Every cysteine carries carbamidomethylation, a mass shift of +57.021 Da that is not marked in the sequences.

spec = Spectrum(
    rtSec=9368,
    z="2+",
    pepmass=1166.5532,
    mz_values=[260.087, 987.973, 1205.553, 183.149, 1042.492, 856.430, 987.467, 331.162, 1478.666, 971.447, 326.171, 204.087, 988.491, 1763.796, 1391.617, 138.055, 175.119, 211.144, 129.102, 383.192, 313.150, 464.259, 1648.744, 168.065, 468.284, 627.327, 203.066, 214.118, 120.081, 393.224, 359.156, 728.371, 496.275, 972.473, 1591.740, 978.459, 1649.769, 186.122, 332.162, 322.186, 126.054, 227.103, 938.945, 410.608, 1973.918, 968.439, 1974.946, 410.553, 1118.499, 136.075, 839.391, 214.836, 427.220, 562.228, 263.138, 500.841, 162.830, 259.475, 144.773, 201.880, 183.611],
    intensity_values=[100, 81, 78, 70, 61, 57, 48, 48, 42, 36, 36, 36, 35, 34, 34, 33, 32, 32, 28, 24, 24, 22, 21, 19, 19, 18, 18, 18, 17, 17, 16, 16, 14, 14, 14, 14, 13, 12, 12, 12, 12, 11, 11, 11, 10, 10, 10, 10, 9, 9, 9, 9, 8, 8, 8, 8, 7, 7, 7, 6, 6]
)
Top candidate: SDGVPIN(deam)GLSWYADQTYAAFR
Confidence: 0.95
Mods: deamidation on N7; Theoretical neutral mass: 2331.0808 Da; Matched intensity: 68%; Backbone bonds with an ion: 17 of 20; Stretches of unproven order: S1-D2, N7-G8, S10-W11
Assigned peaks: {"120.081": "immonium F", "136.075": "immonium Y", "175.119": "y1", "183.149": "int PI-CO", "203.066": "b2", "211.144": "int PI", "260.087": "b3", "322.186": "y2", "326.171": "int PIN(deam)", "331.162": "a4", "359.156": "b4", "383.192": "int PIN(deam)G", "393.224": "y3", "464.259": "y4", "496.275": "int PIN(deam)GL", "627.327": "y5", "728.371": "y6", "856.430": "y7", "938.945": "y16++", "971.447": "y8", "978.459": "y17-H2O++", "987.467": "y17++", "987.973": "y17++ iso1", "1042.492": "y9", "1205.553": "y10", "1478.666": "y12", "1591.740": "y13", "1763.796": "y15", "1973.918": "y17"}

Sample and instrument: Sample organism: Dreissena rostriformis bugensis. Peptides were produced with trypsin as the protease. The measurements were made on Q Exactive HF-X.